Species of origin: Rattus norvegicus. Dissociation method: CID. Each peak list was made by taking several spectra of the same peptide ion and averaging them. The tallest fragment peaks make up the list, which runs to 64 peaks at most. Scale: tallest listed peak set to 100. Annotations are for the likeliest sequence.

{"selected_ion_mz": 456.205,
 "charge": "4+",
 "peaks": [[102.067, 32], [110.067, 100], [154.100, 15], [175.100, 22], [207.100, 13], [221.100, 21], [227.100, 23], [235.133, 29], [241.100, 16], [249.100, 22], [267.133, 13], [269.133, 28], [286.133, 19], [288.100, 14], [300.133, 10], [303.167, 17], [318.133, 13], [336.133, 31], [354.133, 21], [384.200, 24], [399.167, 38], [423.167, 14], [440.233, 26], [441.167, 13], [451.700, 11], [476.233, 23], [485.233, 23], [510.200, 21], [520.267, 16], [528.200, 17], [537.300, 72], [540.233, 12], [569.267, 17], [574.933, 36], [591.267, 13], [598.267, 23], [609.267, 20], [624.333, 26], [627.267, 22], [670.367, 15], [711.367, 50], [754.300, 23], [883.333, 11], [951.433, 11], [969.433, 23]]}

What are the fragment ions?
537.30 → y4
711.37 → y6
399.17 → y10(3+)
574.93 → y15(3+)
336.13 → int SEH-18
624.33 → y5
440.23 → y3
485.23 → y8(2+)
227.10 → b4(2+)
476.23 → y8-18(2+)
598.27 → y10(2+)
969.43 → y8
627.27 → b6
354.13 → int SEH
609.27 → b6-18
303.17 → y2
520.27 → y4-17
441.17 → int SEHS
540.23 → b5
451.70 → precursor-18(4+)
951.43 → y8-18

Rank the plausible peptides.
VSEHSSPEEESSPHQR (99%)

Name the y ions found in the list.
y2, y3, y4, y5, y6, y8, y10 and y15.

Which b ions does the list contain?
b4, b5 and b6.

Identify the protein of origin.
Protein phosphatase 1 regulatory subunit 1B (Ppp1r1b, Q6J4I0), residues 41 to 56.

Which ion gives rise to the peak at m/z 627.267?
That peak, m/z 627.267, is b6: the first 6 residues (VSEHSS), charge 1+.